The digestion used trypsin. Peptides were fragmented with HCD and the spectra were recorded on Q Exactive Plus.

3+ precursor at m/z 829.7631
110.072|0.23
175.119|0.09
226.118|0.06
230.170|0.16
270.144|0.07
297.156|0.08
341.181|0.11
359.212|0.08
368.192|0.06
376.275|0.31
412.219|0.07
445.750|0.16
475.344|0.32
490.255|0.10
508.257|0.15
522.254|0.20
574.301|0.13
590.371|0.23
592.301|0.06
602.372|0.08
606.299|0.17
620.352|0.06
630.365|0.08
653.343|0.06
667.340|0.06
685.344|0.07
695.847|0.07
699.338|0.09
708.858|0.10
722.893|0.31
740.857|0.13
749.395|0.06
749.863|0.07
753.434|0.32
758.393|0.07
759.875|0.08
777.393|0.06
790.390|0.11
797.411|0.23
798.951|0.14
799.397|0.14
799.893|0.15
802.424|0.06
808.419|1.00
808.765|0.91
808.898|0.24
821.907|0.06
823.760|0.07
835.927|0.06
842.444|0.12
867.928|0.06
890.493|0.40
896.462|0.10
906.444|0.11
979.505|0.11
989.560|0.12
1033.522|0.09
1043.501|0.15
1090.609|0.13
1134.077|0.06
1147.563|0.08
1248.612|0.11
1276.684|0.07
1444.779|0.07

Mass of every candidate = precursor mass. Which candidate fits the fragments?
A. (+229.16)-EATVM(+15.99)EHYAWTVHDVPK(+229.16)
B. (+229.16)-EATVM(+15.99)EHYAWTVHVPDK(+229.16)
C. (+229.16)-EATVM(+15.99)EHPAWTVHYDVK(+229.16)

Candidate C, (+229.16)-EATVM(+15.99)EHPAWTVHYDVK(+229.16). The b and y ion matches total 9 for A, 9 for B and 22 for C.

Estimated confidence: near certain
Fragment assignments:
y1	376.28
y2	475.34
y3	590.37
y4	753.43
y5	890.49
y5²⁺	445.75
y6	989.56
y7	1090.61
y8	1276.68
y10	1444.78
y10²⁺	722.89
b1	359.21
b4	630.37
b5	777.39
b6	906.44
b7	1043.50
b7²⁺	522.25
b9²⁺	606.30
b10²⁺	699.34
b11²⁺	749.86
b12²⁺	799.40
b13²⁺	867.93
b6-CH4SO	842.44
b7-CH4SO	979.51
b11-H2O²⁺	740.86
b12-H2O²⁺	790.39
a4	602.37
prec-H2O³⁺	823.76
immonium H	110.07
whole tag	230.17
b12²⁺+i	799.89